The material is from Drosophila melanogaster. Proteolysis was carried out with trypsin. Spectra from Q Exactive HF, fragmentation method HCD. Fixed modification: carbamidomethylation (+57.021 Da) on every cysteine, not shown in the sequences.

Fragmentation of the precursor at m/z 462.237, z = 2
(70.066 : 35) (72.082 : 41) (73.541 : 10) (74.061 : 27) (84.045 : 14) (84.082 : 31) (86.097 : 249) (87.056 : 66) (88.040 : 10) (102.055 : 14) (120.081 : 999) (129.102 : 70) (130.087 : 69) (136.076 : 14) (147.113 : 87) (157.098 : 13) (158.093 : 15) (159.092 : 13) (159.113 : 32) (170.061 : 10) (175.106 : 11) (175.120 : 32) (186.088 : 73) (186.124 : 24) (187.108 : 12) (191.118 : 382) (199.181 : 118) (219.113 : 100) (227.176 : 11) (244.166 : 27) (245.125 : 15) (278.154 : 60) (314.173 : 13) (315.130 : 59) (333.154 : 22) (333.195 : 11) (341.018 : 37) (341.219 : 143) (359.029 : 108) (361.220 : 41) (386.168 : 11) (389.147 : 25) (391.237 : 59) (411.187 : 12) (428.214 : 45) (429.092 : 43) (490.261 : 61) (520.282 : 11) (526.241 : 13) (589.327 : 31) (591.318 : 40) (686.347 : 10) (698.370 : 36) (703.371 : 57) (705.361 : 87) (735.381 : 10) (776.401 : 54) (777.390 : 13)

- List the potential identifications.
  FANAELMK (confidence 99%)

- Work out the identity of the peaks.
  * 147.113 = y1
* 278.154 = y2
* 391.237 = y3
* 520.282 = y4
* 591.318 = y5
* 705.361 = y6
* 776.401 = y7
* 219.113 = b2
* 333.154 = b3
* 129.102 = y1-H2O
* 130.087 = y1-NH3
* 191.118 = a2
* 158.093 = AN-CO internal
* 186.088 = AN internal
* 314.173 = AEL internal
* 315.130 = NAE internal
* 386.168 = ANAE internal
* 428.214 = NAEL internal
* 84.045 = immonium E-H2O
* 84.082 = immonium K-NH3
* 86.097 = immonium L/I
* 87.056 = immonium N
* 102.055 = immonium E
* 120.081 = immonium F

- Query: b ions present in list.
  b2 and b3.

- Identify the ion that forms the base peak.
  m/z 120.081 corresponds to immonium F, i.e. the immonium ion of phenylalanine.